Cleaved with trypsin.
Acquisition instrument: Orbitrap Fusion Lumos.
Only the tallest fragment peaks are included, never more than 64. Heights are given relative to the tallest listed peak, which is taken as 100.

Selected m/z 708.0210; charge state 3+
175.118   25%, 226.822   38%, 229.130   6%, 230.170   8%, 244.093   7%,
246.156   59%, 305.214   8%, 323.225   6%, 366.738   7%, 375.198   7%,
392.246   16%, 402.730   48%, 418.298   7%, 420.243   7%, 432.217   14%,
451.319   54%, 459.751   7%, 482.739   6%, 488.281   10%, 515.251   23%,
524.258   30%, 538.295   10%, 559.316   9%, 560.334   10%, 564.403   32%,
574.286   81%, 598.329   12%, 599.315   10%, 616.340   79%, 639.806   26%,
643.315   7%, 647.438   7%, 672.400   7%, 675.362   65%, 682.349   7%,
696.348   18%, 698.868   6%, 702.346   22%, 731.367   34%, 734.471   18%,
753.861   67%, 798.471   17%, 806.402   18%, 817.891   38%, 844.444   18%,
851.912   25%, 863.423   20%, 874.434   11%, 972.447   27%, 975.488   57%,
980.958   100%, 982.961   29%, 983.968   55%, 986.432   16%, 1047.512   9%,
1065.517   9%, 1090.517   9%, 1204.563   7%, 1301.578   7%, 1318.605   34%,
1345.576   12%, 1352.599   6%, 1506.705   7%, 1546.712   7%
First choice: [TMTpro]-DRLDNNDMIDQLEAR (0.99)
Theoretical neutral mass: 2121.0445 Da
Matched intensity: 54%
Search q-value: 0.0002
Observed mass: 2121.041 Da
Peak labels: 175.118 y1 | 246.156 y2 | 375.198 y3 | 488.281 y4 | 616.340 y5 | 731.367 y6 | 844.444 y7 | 975.488 y8 | 1090.517 y9 | 1204.563 y10 | 1318.605 y11 | 1546.712 y13 | 851.912 y14^2 | 420.243 b1 | 402.730 b4^2 | 459.751 b5^2 | 574.286 b7^2 | 639.806 b8^2 | 696.348 b9^2 | 1506.705 b10 | 753.861 b10^2 | 817.891 b11^2 | 874.434 b12^2 | 229.130 y2-NH3 | 598.329 y5-H2O | 599.315 y5-NH3 | 1301.578 y11-NH3 | 559.316 b2-NH3 | 672.400 b3-NH3 | 392.246 a1 | 702.346 parent-NH3^3 | 244.093 internal DQ | 305.214 tag ion
Further peaks fit a co-eluting peptide: [TMTpro]-SPADMGTTMQSM[Oxidation]LK[TMTpro] [z=3] - 451.319 y1 | 560.334 b3 | 564.403 y2 | 675.362 b4 | 798.471 y4 | 806.402 b5 | 863.423 b6 | 1065.517 b8